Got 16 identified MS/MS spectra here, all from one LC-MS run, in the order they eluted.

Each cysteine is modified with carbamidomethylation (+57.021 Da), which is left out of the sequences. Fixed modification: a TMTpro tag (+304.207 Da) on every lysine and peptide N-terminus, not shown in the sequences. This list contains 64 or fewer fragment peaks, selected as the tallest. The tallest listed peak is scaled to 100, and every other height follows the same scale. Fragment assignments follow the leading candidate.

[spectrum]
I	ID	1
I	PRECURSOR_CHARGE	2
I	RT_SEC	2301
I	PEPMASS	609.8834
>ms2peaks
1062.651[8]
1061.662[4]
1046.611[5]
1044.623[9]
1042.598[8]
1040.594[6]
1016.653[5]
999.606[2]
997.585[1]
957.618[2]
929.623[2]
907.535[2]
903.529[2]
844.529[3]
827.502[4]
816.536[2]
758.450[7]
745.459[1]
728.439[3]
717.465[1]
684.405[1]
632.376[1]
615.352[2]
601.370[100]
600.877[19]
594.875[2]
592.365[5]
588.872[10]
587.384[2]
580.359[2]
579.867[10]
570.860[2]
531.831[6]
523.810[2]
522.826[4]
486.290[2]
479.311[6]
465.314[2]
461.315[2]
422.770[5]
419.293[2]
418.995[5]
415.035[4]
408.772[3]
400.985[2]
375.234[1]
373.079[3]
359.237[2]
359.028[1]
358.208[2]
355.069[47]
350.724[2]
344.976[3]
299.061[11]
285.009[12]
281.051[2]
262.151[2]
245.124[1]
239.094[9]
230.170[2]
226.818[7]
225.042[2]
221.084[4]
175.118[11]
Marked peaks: 175.118 y1 | 262.151 y2 | 375.234 y3 | 587.384 y5 | 758.450 y7 | 461.315 b1 | 632.376 b3 | 745.459 b4 | 844.529 b5 | 422.770 b5++ | 957.618 b6 | 479.311 b6++ | 522.826 b7++ | 245.124 y2-NH3 | 358.208 y3-NH3 | 684.405 y6-NH3 | 615.352 b3-NH3 | 728.439 b4-NH3 | 827.502 b5-NH3 | 717.465 a4 | 816.536 a5 | 929.623 a6 | 600.877 parent-H2O++ | 601.370 parent-NH3++
Sequences that fit:
* RGNIVLSR (secure)
Theoretical neutral mass: 1217.7529 Da
Backbone bonds with an ion: 6 of 7

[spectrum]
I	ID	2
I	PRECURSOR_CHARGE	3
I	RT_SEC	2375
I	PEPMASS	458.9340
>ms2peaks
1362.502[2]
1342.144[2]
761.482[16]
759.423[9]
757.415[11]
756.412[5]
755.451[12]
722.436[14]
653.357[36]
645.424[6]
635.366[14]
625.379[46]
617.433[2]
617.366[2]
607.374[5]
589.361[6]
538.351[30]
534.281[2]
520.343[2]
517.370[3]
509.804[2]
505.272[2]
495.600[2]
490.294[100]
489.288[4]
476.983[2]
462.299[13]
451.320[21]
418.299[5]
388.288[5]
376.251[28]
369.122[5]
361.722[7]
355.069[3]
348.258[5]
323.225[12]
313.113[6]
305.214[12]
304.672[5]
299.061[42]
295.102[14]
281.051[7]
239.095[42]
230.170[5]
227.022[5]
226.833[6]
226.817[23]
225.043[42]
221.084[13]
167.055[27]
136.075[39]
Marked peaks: 451.320 y1 | 538.351 y2 | 625.379 y3 | 722.436 y4 | 361.722 y4++ | 376.251 b1 | 490.294 b2 | 653.357 b3 | 520.343 y2-H2O | 607.374 y3-H2O | 348.258 a1 | 462.299 a2 | 136.075 imm Y | 305.214 cleaved tag
Sequences that fit:
* ANYPSSK (secure)
Theoretical neutral mass: 1373.7800 Da
Backbone bonds with an ion: 6 of 6

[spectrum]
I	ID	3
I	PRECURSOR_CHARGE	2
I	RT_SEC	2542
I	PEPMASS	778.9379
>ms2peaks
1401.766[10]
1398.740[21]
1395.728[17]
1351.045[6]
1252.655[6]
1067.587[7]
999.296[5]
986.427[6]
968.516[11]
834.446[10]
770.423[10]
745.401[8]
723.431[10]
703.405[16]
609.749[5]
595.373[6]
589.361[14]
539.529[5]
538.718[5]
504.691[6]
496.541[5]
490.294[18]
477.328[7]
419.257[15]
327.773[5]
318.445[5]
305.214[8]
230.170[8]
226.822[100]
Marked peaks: 595.373 y3 | 723.431 y4 | 968.516 y6 | 1067.587 y7 | 419.257 b1 | 490.294 b2 | 589.361 b3 | 703.405 b4 | 834.446 b5 | 770.423 parent-NH3++ | 305.214 cleaved tag
Sequences that fit:
* NAVNMQGSK (secure)
Theoretical neutral mass: 1555.8638 Da
Backbone bonds with an ion: 6 of 8

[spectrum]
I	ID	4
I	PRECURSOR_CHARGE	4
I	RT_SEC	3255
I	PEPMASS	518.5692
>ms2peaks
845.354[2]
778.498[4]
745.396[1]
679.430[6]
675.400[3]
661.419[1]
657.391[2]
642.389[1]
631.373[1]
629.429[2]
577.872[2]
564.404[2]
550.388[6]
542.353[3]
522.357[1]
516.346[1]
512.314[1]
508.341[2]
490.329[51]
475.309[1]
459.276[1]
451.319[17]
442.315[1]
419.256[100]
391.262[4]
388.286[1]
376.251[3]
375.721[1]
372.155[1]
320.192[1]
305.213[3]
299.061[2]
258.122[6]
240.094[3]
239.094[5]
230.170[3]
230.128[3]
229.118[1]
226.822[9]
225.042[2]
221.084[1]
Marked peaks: 451.319 y1 | 442.315 y2++ | 542.353 y4++ | 577.872 y5++ | 642.389 y6++ | 376.251 b1 | 675.400 b4 | 657.391 b4-H2O | 305.213 cleaved tag
Sequences that fit:
* APTTLEAAEKK (probable)
Theoretical neutral mass: 2070.2506 Da
Backbone bonds with an ion: 7 of 10

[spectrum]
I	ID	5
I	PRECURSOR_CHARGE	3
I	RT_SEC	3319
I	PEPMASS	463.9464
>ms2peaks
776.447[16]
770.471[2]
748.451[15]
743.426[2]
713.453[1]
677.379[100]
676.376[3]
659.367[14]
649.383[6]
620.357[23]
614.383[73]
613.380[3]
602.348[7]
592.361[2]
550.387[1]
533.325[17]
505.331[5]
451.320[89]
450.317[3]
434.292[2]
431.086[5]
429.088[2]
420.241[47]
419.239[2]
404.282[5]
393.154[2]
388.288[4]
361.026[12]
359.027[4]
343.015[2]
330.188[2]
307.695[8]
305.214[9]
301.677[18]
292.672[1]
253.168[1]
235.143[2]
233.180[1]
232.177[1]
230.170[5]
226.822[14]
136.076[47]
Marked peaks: 451.320 y1 | 614.383 y2 | 307.695 y2++ | 713.453 y3 | 770.471 y4 | 420.241 b1 | 533.325 b2 | 620.357 b3 | 677.379 b4 | 776.447 b5 | 434.292 y1-NH3 | 602.348 b3-H2O | 659.367 b4-H2O | 505.331 a2 | 592.361 a3 | 649.383 a4 | 748.451 a5 | 136.076 imm Y | 305.214 cleaved tag
Sequences that fit:
* DISGVYK (secure)
Theoretical neutral mass: 1388.8161 Da
Backbone bonds with an ion: 6 of 6

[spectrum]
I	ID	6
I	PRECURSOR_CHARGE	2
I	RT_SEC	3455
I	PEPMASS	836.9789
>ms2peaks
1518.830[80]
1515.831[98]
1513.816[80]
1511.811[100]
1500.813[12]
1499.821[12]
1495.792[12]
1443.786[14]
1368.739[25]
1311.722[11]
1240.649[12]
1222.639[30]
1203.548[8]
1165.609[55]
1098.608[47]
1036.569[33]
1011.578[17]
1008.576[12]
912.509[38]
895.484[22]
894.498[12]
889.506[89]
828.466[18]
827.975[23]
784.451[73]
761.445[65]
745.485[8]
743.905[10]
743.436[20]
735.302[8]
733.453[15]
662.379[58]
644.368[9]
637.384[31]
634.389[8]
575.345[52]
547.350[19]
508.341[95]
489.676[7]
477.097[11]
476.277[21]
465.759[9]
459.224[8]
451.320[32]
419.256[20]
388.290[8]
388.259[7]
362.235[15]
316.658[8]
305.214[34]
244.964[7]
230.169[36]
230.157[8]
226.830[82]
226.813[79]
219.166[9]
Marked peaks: 451.320 y1 | 508.341 y2 | 637.384 y3 | 784.451 y4 | 912.509 y5 | 1011.578 y6 | 1098.608 y7 | 1311.722 y10 | 362.235 b1 | 419.256 b2 | 476.277 b3 | 575.345 b4 | 662.379 b5 | 761.445 b6 | 889.506 b7 | 1036.569 b8 | 1165.609 b9 | 1222.639 b10 | 894.498 y5-H2O | 895.484 y5-NH3 | 644.368 b5-H2O | 743.436 b6-H2O | 547.350 a4 | 733.453 a6 | 1008.576 a8 | 827.975 parent-H2O++ | 828.466 parent-NH3++ | 305.214 cleaved tag
Sequences that fit:
* GGGVSVQFEGK (secure)
Theoretical neutral mass: 1671.9441 Da
Backbone bonds with an ion: 10 of 10

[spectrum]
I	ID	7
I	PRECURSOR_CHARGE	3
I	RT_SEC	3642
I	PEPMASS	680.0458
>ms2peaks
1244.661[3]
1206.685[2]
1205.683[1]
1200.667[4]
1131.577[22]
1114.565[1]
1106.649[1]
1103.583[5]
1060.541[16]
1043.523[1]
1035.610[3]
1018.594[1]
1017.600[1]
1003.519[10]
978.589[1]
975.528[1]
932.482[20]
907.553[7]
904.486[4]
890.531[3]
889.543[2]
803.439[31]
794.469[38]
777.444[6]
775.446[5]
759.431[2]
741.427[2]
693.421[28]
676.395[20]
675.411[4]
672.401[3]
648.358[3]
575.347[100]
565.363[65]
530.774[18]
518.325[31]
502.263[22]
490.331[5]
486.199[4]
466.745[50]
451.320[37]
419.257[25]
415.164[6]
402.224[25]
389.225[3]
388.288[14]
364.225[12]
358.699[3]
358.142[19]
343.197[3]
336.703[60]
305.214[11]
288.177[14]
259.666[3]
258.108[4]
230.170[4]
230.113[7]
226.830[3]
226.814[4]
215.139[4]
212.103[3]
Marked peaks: 451.320 y1 | 565.363 y2 | 693.421 y3 | 794.469 y4 | 907.553 y5 | 978.589 y6 | 1035.610 y7 | 1106.649 y8 | 419.257 b1 | 518.325 b2 | 575.347 b3 | 672.401 b4 | 803.439 b5 | 932.482 b6 | 1003.519 b7 | 1060.541 b8 | 1131.577 b9 | 1244.661 b10 | 675.411 y3-H2O | 676.395 y3-NH3 | 777.444 y4-NH3 | 389.225 y4-NH3++ | 889.543 y5-H2O | 890.531 y5-NH3 | 1017.600 y7-H2O | 1018.594 y7-NH3 | 1043.523 b8-NH3 | 490.331 a2 | 775.446 a5 | 904.486 a6 | 975.528 a7 | 1103.583 a9 | 212.103 internal TQ-H2O | 215.139 internal LT | 230.113 internal TQ | 258.108 internal EAG | 343.197 internal LTQ | 358.142 internal PME | 415.164 internal GPME | 486.199 internal PMEAG | 305.214 cleaved tag
Sequences that fit:
* NVGPMEAGALTQNK (secure)
Theoretical neutral mass: 2037.1174 Da
Backbone bonds with an ion: 13 of 13

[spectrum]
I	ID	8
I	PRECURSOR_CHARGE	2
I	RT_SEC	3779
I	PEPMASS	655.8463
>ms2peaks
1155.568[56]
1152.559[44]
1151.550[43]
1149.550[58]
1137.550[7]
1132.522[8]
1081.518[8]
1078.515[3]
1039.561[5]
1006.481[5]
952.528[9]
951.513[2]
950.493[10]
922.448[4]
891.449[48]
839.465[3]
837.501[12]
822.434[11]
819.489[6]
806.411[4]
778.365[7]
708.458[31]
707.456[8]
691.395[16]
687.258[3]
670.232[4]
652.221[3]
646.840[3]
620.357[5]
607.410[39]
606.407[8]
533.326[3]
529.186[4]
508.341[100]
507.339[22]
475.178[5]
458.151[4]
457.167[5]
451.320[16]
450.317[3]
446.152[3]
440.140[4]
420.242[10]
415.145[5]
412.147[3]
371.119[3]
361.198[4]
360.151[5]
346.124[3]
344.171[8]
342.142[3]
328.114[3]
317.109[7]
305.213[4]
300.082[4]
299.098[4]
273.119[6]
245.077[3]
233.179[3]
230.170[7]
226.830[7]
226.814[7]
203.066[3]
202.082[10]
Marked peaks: 361.198 y2 | 778.365 y6 | 891.449 y7 | 420.242 b1 | 533.326 b2 | 620.357 b3 | 691.395 b4 | 822.434 b5 | 950.493 b6 | 344.171 y2-NH3 | 646.840 parent-H2O++ | 305.213 cleaved tag
Sequences that fit:
* DISAMQWR (secure)
Theoretical neutral mass: 1309.6773 Da
Backbone bonds with an ion: 6 of 7

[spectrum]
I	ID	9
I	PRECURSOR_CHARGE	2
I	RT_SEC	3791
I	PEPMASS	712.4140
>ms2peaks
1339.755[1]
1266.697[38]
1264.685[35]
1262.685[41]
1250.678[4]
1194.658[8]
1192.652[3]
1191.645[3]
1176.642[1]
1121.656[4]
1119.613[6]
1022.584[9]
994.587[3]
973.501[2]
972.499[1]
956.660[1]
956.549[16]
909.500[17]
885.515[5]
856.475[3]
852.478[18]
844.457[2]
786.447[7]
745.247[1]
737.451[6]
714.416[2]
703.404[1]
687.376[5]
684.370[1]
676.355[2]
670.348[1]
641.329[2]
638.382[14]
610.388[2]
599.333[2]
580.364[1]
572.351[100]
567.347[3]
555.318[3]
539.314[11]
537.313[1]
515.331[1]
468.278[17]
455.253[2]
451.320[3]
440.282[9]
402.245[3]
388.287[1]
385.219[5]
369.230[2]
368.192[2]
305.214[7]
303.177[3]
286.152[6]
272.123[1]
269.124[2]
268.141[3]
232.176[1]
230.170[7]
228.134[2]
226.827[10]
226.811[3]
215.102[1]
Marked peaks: 303.177 y2 | 402.245 y3 | 515.331 y4 | 572.351 y5 | 687.376 y6 | 786.447 y7 | 885.515 y8 | 956.549 y9 | 468.278 b1 | 539.314 b2 | 638.382 b3 | 737.451 b4 | 852.478 b5 | 909.500 b6 | 1022.584 b7 | 1121.656 b8 | 286.152 y2-NH3 | 385.219 y3-NH3 | 670.348 y6-NH3 | 440.282 a1 | 610.388 a3 | 994.587 a7 | 703.404 parent-H2O++ | 215.102 internal VD | 228.134 internal VQ | 272.123 internal VDG | 305.214 cleaved tag
Sequences that fit:
* YAVVDGIVQR (secure)
Theoretical neutral mass: 1422.8156 Da
Backbone bonds with an ion: 8 of 9

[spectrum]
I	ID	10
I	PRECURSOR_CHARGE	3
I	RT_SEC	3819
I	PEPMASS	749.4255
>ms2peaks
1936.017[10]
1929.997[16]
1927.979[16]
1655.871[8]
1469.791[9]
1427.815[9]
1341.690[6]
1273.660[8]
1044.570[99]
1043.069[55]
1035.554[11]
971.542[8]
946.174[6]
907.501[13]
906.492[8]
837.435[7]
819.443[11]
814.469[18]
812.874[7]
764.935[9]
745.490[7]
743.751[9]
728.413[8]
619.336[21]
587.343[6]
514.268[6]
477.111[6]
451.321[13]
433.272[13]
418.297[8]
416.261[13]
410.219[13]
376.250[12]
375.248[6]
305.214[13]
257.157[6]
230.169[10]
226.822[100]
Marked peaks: 416.261 y4 | 1427.815 y10 | 764.935 y11++ | 814.469 y12++ | 907.501 y14++ | 433.272 b1 | 619.336 b3 | 743.751 parent-NH3+++ | 305.214 cleaved tag
Sequences that fit:
* QADVTSIYKSELGAR (probable)
Theoretical neutral mass: 2245.2563 Da
Backbone bonds with an ion: 5 of 14

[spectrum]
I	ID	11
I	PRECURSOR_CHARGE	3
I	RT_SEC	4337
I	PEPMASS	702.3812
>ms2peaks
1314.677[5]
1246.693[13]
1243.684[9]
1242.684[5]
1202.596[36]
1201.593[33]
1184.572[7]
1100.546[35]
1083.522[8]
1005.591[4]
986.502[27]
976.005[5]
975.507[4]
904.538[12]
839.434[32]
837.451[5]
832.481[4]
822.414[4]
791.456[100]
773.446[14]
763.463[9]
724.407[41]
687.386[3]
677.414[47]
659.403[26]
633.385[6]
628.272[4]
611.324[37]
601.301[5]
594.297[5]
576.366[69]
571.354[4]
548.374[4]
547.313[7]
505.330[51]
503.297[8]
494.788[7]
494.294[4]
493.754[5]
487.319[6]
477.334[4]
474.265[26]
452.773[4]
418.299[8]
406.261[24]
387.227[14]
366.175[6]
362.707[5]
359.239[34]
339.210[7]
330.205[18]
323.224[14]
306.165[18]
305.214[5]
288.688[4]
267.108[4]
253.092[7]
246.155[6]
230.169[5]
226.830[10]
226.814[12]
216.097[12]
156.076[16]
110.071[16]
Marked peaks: 246.155 y2 | 359.239 y3 | 474.265 y4 | 611.324 y5 | 306.165 y5++ | 724.407 y6 | 362.707 y6++ | 839.434 y7 | 986.502 y8 | 493.754 y8++ | 1100.546 y9 | 1201.593 y10 | 601.301 y10++ | 1314.677 y11 | 406.261 b1 | 505.330 b2 | 576.366 b3 | 677.414 b4 | 791.456 b5 | 904.538 b6 | 1005.591 b7 | 594.297 y5-NH3 | 822.414 y7-NH3 | 1083.522 y9-NH3 | 1184.572 y10-NH3 | 487.319 b2-H2O | 659.403 b4-H2O | 773.446 b5-H2O | 477.334 a2 | 548.374 a3 | 763.463 a5 | 216.097 internal TN | 253.092 internal HD | 366.175 internal DIH | 110.071 imm H | 305.214 cleaved tag | 1202.596 y10 M+1
Sequences that fit:
* TVATNITNFDIHDIAR (secure)
Theoretical neutral mass: 2104.1238 Da
Backbone bonds with an ion: 14 of 15

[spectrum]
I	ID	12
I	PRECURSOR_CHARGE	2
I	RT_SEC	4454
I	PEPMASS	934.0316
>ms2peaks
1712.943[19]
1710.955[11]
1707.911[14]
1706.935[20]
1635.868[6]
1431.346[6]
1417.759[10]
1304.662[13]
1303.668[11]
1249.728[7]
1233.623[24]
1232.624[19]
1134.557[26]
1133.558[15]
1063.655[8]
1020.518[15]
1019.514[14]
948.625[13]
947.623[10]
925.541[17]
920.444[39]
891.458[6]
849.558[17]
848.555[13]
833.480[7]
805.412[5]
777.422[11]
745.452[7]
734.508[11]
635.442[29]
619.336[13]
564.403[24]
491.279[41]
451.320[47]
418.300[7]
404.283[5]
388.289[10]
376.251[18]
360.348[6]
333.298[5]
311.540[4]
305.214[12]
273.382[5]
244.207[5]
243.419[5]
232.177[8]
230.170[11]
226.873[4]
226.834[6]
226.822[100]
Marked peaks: 451.320 y1 | 564.403 y2 | 635.442 y3 | 734.508 y4 | 848.555 y5 | 947.623 y6 | 376.251 b1 | 491.279 b2 | 619.336 b3 | 805.412 b4 | 920.444 b5 | 1019.514 b6 | 1133.558 b7 | 1232.624 b8 | 1303.668 b9 | 777.422 a4 | 305.214 cleaved tag | 1020.518 b6 M+1 | 1233.623 b8 M+1 | 1304.662 b9 M+1
Sequences that fit:
* ADQWDVNVALK (secure)
Theoretical neutral mass: 1866.0496 Da
Backbone bonds with an ion: 10 of 10

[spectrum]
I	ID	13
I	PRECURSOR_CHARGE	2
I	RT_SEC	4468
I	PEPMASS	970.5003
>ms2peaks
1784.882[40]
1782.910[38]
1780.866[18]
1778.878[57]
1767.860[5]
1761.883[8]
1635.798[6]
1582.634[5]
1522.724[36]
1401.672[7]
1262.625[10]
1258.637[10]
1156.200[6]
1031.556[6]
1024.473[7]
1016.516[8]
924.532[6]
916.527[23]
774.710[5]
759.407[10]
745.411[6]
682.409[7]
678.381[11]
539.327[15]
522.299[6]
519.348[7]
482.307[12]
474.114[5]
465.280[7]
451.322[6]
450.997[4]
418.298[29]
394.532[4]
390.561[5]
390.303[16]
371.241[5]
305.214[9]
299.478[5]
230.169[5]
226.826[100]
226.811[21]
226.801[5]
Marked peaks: 371.241 y3 | 539.327 y5 | 916.527 y8 | 1031.556 y9 | 1262.625 y11 | 1522.724 y13 | 418.298 b1 | 678.381 b3 | 1024.473 b6 | 1401.672 b9 | 522.299 y5-NH3 | 390.303 a1 | 305.214 cleaved tag
Sequences that fit:
* LMEACDTYIPAPVR (probable)
Theoretical neutral mass: 1938.9868 Da
Backbone bonds with an ion: 6 of 13

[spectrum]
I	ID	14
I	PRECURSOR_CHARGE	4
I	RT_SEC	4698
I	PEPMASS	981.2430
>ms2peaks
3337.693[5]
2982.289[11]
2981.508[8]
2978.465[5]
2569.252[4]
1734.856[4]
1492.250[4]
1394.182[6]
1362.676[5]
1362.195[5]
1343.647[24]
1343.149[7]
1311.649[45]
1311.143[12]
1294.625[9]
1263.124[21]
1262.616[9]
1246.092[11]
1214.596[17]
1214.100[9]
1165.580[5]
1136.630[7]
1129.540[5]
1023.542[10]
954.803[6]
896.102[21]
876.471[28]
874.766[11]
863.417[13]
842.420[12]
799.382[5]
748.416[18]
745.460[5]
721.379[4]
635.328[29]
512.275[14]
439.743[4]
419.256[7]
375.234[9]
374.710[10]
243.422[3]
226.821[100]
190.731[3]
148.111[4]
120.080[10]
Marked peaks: 375.234 y3 | 1246.092 y21++ | 1294.625 y22++ | 863.417 y22+++ | 1343.149 y23++ | 419.256 b1 | 635.328 b3 | 748.416 b4 | 876.471 b5 | 1023.542 b6 | 1136.630 b7 | 1214.100 y21-CH4SO++ | 1262.616 y22-CH4SO++ | 1311.143 y23-CH4SO++ | 120.080 imm F | 1214.596 y21-CH4SO++ M+1 | 1263.124 y22-CH4SO++ M+1
Sequences that fit:
* NSEIQFLTPPPHSYYEM[Oxidation]IPERVPGVTEDISR (probable)
Theoretical neutral mass: 3920.9579 Da
Backbone bonds with an ion: 10 of 30

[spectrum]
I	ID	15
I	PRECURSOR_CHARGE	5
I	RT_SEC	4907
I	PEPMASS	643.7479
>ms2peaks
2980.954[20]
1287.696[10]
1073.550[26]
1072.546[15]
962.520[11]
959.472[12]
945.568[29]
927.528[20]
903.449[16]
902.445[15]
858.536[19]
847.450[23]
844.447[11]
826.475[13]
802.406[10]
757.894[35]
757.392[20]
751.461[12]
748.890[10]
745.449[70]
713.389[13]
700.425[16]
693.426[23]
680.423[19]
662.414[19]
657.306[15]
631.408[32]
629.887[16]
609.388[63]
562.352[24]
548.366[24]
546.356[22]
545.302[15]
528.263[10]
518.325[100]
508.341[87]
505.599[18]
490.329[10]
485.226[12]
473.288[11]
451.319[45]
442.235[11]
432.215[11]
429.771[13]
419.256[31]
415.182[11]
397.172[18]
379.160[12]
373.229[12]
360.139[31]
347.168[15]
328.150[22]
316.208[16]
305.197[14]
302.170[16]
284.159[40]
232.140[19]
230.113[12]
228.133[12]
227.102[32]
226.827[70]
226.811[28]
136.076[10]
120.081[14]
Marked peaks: 451.319 y1 | 508.341 y2 | 609.388 y3 | 305.197 y3++ | 680.423 y4 | 751.461 y5 | 419.256 b1 | 518.325 b2 | 631.408 b3 | 745.449 b4 | 858.536 b5 | 945.568 b6 | 662.414 y4-H2O | 962.520 y7-H2O | 490.329 a2 | 230.113 internal ATG | 415.182 internal PDTT | 528.263 internal PDTTI | 657.306 internal PDTTIE | 136.076 imm Y
Sequences that fit:
* NVLNLSPDTTIEITQYQNDAATGK (probable)
Theoretical neutral mass: 3213.7014 Da
Backbone bonds with an ion: 11 of 23

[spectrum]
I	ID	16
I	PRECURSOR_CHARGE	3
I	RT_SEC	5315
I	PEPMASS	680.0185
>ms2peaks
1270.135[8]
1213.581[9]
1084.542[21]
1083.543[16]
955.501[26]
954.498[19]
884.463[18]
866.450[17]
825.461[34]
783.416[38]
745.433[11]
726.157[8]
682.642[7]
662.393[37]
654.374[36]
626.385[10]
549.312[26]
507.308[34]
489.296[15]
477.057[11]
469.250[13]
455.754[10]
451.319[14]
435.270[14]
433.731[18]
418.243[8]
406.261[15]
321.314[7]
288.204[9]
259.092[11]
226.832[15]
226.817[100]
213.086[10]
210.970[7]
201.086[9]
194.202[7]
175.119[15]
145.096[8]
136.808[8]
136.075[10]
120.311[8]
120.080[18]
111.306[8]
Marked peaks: 175.119 y1 | 288.204 y2 | 435.270 y3 | 549.312 y4 | 662.393 y5 | 825.461 y6 | 954.498 y7 | 1083.543 y8 | 406.261 b1 | 507.308 b2 | 654.374 b3 | 783.416 b4 | 884.463 b5 | 955.501 b6 | 1084.542 b7 | 1213.581 b8 | 418.243 y3-NH3 | 489.296 b2-H2O | 866.450 b5-H2O | 626.385 a3 | 201.086 internal AE | 259.092 internal EE | 120.080 imm F | 136.075 imm Y
Sequences that fit:
* TTFETAEEYLNFIR (secure)
Theoretical neutral mass: 2037.0380 Da
Backbone bonds with an ion: 13 of 13

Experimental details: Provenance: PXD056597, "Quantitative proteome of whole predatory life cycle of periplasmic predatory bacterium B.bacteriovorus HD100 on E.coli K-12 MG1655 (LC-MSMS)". Organism of origin: Bdellovibrio bacteriovorus HD100. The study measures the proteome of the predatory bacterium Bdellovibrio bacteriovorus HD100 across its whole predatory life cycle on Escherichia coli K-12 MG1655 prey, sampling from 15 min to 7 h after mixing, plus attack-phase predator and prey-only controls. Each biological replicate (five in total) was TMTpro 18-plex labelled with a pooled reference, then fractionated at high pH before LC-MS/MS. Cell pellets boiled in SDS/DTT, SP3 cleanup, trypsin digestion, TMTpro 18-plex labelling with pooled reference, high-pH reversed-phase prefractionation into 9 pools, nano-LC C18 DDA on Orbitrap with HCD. Recorded for this sample: strain: HD100 and K-12 MG1655; material: cell pellet; genotype: wild type; medium: Ca/HEPES buffer. Digest: trypsin. The instrument used was Orbitrap Fusion Lumos.